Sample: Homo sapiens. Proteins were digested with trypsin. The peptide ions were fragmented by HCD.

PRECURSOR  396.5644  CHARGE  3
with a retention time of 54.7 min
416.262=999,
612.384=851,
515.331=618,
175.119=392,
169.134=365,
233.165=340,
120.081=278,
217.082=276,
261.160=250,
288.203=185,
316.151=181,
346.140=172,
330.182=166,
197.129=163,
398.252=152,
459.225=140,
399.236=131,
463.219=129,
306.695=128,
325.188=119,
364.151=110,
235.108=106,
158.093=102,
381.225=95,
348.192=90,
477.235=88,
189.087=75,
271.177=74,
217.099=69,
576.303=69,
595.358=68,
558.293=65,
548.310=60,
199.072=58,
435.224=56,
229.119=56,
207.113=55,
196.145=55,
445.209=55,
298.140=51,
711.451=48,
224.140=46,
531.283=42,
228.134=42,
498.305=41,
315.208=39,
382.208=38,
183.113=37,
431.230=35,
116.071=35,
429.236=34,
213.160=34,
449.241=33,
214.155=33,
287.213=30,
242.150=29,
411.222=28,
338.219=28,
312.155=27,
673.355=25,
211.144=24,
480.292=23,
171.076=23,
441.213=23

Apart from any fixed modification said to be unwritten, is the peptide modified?
No, there is none to report.

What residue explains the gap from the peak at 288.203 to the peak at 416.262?
The interval measures 128.059 and matches glutamine (Q), residue mass 128.059.

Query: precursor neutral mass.
From (m/z − 1.00728) × 3 we get 1186.671 Da.

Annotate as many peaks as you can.
- 175.119: y1
- 288.203: y2
- 416.262: y3
- 515.331: y4
- 612.384: y5
- 306.695: y5++
- 711.451: y6
- 261.160: b2
- 348.192: b3
- 477.235: b4
- 576.303: b5
- 673.355: b6
- 158.093: y1-NH3
- 271.177: y2-NH3
- 398.252: y3-H2O
- 399.236: y3-NH3
- 498.305: y4-NH3
- 595.358: y5-NH3
- 330.182: b3-H2O
- 459.225: b4-H2O
- 558.293: b5-H2O
- 233.165: a2
- 449.241: a4
- 548.310: a5
- 169.134: internal-VP-CO
- 189.087: internal-SE-CO
- 197.129: internal-VP
- 199.072: internal-SE-H2O
- 207.113: internal-FS-CO
- 214.155: internal-QL-CO
- 217.082: internal-SE
- 217.099: internal-FS-H2O
- 228.134: internal-VQ
- 229.119: internal-EV
- 235.108: internal-FS
- 242.150: internal-QL
- 298.140: internal-SEV-H2O
- 316.151: internal-SEV
- 325.188: internal-PVQ
- 346.140: internal-FSE-H2O
- 364.151: internal-FSE
- 463.219: internal-FSEV
- 120.081: imm F

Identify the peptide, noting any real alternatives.
IFSEVPVQLR
Conf.: almost certain, 99%

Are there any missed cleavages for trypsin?
There are none.

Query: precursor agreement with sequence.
+0.3 ppm, based on a calculated m/z of 396.5643.